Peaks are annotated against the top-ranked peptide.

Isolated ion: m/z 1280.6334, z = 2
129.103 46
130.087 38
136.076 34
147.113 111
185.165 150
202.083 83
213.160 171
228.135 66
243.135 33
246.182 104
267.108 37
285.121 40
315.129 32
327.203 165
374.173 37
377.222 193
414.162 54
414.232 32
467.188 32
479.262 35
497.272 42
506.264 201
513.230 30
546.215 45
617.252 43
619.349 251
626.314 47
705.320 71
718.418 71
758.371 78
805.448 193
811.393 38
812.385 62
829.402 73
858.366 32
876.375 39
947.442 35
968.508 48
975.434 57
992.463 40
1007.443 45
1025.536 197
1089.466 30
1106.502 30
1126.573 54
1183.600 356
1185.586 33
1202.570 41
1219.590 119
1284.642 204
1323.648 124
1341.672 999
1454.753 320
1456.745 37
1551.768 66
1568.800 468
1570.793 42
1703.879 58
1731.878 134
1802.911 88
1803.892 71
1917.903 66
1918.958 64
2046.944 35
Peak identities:
m/z 1341.672: y13
m/z 1568.800: y15
m/z 1183.600: y11
m/z 1454.753: y14
m/z 619.349: y5
m/z 1284.642: y12
m/z 506.264: y4
m/z 1025.536: y9
m/z 377.222: y3
m/z 805.448: y7
m/z 213.160: b2
m/z 327.203: b3
m/z 185.165: a2
m/z 1731.878: y16
m/z 1323.648: y13-18
m/z 1219.590: b12
m/z 147.113: y1
m/z 246.182: y2
m/z 1802.911: y17
m/z 202.083: internal-NS
m/z 758.371: b8
m/z 829.402: b9
m/z 718.418: y6
m/z 228.135: internal-LN
m/z 1551.768: y15-17
m/z 1917.903: y18
m/z 812.385: b9-17
m/z 975.434: b10-17
m/z 1126.573: y10
m/z 968.508: y8
m/z 626.314: b7-17
m/z 129.103: y1-18
m/z 497.272: b5-18
m/z 1202.570: b12-17
m/z 992.463: b10
m/z 130.087: y1-17
m/z 811.393: b9-18
m/z 374.173: internal-LEM
m/z 136.076: immonium Y
m/z 243.135: internal-LE
m/z 315.129: internal-GADA
m/z 414.232: b4
m/z 1106.502: b11
Assignment: VLNSTGADAYNLGTGTGYSVLEMVK
Confidence: almost certain
Precursor error: -0.2 ppm
Bonds covered: 21 of 24
Protein's organism: Bacillus subtilis
Neutral mass: 2559.252 Da

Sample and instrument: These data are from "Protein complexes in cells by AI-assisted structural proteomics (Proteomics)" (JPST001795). Taxonomy: Bacillus subtilis subsp. subtilis str. 168. Conditions of this sample: strain: 168. The proteins underwent trypsin digestion. The peptides were measured on Q Exactive.